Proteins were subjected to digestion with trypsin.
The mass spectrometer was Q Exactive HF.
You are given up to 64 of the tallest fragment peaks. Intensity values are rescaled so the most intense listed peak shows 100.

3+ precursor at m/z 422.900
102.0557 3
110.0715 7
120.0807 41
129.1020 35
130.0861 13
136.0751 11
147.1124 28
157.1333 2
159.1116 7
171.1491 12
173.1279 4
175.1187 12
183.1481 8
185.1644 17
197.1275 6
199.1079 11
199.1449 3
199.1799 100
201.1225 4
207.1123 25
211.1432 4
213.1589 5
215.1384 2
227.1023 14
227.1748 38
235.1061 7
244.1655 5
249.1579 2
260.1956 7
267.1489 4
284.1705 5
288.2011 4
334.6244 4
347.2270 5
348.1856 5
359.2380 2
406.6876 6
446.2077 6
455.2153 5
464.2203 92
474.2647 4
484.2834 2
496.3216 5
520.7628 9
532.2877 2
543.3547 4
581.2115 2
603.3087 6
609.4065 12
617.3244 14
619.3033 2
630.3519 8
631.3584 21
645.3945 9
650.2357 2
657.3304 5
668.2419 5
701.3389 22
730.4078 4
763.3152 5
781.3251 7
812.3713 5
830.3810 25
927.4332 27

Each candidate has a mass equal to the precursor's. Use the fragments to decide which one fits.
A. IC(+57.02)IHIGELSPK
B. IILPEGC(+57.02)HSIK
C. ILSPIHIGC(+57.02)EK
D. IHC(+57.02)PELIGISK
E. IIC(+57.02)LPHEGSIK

Select B (IILPEGC(+57.02)HSIK).

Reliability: 99%
Peak annotations: {"imm. E": 102.0557, "imm. H": 110.0715, "y1-H2O": 129.1020, "y1-NH3": 130.0861, "y1": 147.1124, "int. SI-CO": 173.1279, "int. LP-CO": 183.1481, "int. PE-CO": 199.1079, "a2": 199.1799, "int. SI": 201.1225, "int. LP": 211.1432, "int. PE": 227.1023, "b2": 227.1748, "y2": 260.1956, "y3": 347.2270, "y7-H2O++": 406.6876, "y8-H2O++": 455.2153, "y8++": 464.2203, "y4": 484.2834, "y9++": 520.7628, "int. PEGC(+57.02)H": 581.2115, "int. PEGC(+57.02)HS": 668.2419, "y6": 701.3389, "y7-H2O": 812.3713, "y7": 830.3810, "y8": 927.4332}